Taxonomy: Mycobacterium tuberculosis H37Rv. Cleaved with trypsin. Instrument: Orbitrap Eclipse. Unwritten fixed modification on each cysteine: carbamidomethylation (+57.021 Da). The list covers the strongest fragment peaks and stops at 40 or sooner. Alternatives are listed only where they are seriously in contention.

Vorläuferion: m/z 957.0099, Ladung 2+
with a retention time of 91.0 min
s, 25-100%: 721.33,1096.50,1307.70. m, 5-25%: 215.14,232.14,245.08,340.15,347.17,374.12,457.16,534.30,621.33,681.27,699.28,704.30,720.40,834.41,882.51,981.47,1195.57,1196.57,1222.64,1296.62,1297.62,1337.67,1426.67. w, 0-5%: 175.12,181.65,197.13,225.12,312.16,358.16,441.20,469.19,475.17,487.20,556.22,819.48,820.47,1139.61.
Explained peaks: y1 +R 175.12, y8 882.51, y11 +GAE 1139.61, y13 +PA 1307.70, b3-H2O 312.16
Possible sequences:
* LDTYLPAGAEPIVNVGQR | 0.60
* other | 0.40
Neutral mass: 1912.005 Da
Likely co-fragmented peptide: EIDEETVDFIPNYDGR (2+), giving y2 232.14, y3 347.17, b3 358.16, b4 487.20, y6 721.33, y7 834.41, y8 981.47, y9 1096.50, y10 1195.57, y11 1296.62